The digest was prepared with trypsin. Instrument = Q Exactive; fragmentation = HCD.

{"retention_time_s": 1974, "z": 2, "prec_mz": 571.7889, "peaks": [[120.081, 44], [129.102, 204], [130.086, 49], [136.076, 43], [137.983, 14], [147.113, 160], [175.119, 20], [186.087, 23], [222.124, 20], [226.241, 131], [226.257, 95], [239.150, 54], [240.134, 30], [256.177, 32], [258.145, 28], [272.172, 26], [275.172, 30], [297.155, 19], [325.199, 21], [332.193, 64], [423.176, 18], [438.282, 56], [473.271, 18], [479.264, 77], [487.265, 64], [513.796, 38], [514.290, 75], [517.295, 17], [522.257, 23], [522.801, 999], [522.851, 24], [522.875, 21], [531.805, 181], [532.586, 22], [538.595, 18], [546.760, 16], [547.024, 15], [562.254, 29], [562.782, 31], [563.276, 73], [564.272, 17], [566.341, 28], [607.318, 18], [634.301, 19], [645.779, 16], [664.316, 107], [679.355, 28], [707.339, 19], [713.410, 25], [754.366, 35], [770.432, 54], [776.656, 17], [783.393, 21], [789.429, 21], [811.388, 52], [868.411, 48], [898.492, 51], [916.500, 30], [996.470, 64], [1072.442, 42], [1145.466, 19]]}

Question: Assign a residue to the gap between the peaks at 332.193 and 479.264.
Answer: Subtraction gives 147.071, which matches the residue mass of phenylalanine (F) (147.068).

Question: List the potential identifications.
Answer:
1. VRS[Phospho]IQFGQK, probability 99%

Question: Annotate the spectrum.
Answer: imm. F (120.081) | y1-H2O (129.102) | y1-NH3 (130.086) | y1 (147.113) | int(GQ) (186.087) | b2-NH3 (239.150) | y4 2+ (240.134) | b2 (256.177) | y2-NH3 (258.145) | y2 (275.172) | b3-H3PO4 (325.199) | y3 (332.193) | b3 (423.176) | b4-H3PO4 (438.282) | y8-H3PO4 2+ (473.271) | y4 (479.264) | y8 2+ (522.257) | precursor-H3PO4 2+ (522.801) | precursor-H2O 2+ (562.782) | precursor-NH3 2+ (563.276) | b5-H3PO4 (566.341) | y5 (607.318) | b5 (664.316) | b6-H3PO4 (713.410) | b7-H3PO4 (770.432) | a6 (783.393) | y7-H3PO4 (789.429) | b6 (811.388) | b7 (868.411) | b8-H3PO4 (898.492) | b8 (996.470)

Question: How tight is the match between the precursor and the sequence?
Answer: theoretical_mz=571.7895; error=-1.1 ppm.

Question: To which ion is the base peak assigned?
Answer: At m/z 522.801 the ion is precursor-H3PO4 2+, which denotes the whole peptide after loss of phosphoric acid.